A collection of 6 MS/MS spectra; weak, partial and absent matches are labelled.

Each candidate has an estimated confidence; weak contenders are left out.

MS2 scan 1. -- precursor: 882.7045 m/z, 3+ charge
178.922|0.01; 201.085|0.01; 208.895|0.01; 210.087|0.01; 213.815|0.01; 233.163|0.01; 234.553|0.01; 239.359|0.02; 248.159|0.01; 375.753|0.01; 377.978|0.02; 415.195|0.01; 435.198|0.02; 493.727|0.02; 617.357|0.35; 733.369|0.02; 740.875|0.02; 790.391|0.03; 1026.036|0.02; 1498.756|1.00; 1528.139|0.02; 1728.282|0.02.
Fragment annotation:
y7 733.369
y8 790.391
Proposed sequence: ASGGSSGDDWM(+15.99)NAFNSAANGPSDSLSK (60%)

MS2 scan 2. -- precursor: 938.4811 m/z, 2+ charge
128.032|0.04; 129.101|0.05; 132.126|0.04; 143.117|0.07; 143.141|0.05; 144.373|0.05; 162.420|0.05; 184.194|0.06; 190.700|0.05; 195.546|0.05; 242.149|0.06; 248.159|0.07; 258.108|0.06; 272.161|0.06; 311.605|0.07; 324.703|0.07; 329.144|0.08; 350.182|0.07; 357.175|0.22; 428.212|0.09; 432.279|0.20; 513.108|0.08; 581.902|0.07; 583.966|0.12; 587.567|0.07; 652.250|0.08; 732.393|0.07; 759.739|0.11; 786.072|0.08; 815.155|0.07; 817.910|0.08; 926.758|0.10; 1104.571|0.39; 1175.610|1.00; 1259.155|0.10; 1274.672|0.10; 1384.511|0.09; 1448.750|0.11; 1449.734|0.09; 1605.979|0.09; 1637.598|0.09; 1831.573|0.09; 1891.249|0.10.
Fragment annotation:
y1-H2O 129.101
a2 143.117
b3 242.149
y2 248.159
internal ADA 258.108
b4 357.175
b5 428.212
y4 432.279
y16 2+ 817.910
y10 1104.571
y11 1175.610
y12 1274.672
y14 1448.750
Proposed sequence: AVADASSVASELDEVLATK (90%)
Monoisotopic mass: 1874.9473 Da

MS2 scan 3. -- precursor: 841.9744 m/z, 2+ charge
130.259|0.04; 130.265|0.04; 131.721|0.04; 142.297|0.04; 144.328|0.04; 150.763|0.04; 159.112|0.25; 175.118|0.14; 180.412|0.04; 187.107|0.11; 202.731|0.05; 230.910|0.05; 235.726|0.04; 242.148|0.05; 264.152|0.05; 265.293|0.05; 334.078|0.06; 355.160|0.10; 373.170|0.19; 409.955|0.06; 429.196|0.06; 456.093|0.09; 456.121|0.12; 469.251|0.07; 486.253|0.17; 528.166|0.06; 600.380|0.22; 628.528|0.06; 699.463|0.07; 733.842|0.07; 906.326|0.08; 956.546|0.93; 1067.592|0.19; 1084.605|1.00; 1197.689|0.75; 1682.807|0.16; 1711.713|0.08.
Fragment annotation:
a2 159.112
y1 175.118
b2 187.107
internal LQ 242.148
b4-H2O 355.160
b4 373.170
b5 486.253
y6 600.380
y9 956.546
y10 1084.605
y11 1197.689
Proposed sequence: SVADLLQDQLGLALAR (90%)
Monoisotopic mass: 1681.9363 Da

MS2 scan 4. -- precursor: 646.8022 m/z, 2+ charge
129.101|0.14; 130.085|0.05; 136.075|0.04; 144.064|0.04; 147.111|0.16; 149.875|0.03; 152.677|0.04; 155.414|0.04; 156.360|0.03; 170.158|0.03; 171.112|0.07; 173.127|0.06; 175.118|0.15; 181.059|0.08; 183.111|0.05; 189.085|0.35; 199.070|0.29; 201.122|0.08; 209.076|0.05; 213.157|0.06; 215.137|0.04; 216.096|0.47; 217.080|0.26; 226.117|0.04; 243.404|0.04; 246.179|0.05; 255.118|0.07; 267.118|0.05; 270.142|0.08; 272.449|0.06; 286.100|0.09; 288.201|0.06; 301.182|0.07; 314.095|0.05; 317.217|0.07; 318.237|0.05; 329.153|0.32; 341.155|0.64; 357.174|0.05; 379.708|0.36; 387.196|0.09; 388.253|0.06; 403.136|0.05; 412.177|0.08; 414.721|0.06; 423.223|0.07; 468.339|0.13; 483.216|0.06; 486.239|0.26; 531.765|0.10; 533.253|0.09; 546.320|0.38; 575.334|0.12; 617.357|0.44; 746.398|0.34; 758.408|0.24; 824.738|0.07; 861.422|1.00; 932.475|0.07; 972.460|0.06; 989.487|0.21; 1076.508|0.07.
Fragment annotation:
y1-H2O 129.101
y1-NH3 130.085
y1 147.111
internal AV 171.112
a2 189.085
b2-H2O 199.070
internal SQ 216.096
b2 217.080
y2 246.179
b3-H2O 286.100
y3 317.217
y4 388.253
y10-H2O 2+ 486.239
y6 546.320
y7 617.357
y8 746.398
y9 861.422
y10-NH3 972.460
y10 989.487
y11 1076.508
Proposed sequence: DTSQDEAGTAAVK (99%)
Monoisotopic mass: 1291.5892 Da

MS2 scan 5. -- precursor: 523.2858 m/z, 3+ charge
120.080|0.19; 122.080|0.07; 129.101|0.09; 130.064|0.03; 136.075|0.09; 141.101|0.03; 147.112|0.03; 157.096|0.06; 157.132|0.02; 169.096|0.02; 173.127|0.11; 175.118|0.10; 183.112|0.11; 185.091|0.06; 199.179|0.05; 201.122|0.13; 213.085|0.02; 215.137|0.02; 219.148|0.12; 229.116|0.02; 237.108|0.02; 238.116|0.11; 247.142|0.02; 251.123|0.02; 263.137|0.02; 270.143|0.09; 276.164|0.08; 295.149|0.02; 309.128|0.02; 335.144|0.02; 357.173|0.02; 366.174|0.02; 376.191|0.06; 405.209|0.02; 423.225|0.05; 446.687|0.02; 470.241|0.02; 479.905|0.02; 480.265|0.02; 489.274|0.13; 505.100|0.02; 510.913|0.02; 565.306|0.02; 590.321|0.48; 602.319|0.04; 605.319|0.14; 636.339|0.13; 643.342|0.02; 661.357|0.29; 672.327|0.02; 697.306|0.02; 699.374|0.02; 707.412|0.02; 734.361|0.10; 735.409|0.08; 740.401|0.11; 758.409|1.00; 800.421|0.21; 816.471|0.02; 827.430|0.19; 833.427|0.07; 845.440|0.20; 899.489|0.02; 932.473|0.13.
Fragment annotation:
y1 175.118
y2 276.164
y3 405.209
b6 565.306
y5 605.319
b7 636.339
a8 707.412
y6 734.361
b8 735.409
b9-H2O 816.471
y7 833.427
Proposed sequence: HVGITGAVVESLETR (90%)
Monoisotopic mass: 1566.8366 Da

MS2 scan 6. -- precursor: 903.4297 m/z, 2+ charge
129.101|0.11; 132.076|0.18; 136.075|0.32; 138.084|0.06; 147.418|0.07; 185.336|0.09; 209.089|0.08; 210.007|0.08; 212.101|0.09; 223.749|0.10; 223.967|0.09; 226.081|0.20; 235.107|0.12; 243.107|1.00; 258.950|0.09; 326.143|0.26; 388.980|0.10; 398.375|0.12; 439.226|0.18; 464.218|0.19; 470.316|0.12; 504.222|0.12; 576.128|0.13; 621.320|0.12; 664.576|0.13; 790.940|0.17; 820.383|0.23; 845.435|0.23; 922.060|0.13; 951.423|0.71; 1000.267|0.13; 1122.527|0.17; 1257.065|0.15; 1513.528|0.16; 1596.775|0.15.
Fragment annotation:
y1-H2O 129.101
b2-NH3 226.081
b2 243.107
b3-H2O 326.143
b4-H2O 439.226
y4 464.218
y7 820.383
y8 951.423
Proposed sequence: NQTLNNAVMQVEEMGK (90%)
Monoisotopic mass: 1804.8448 Da

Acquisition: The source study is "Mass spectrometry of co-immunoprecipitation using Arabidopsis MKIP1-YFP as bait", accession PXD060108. The material is from Arabidopsis thaliana. Digestion of the proteins employed trypsin. The spectra were recorded on Q Exactive. Fragment peaks have been charge-reduced to 1+ wherever their charge could be determined.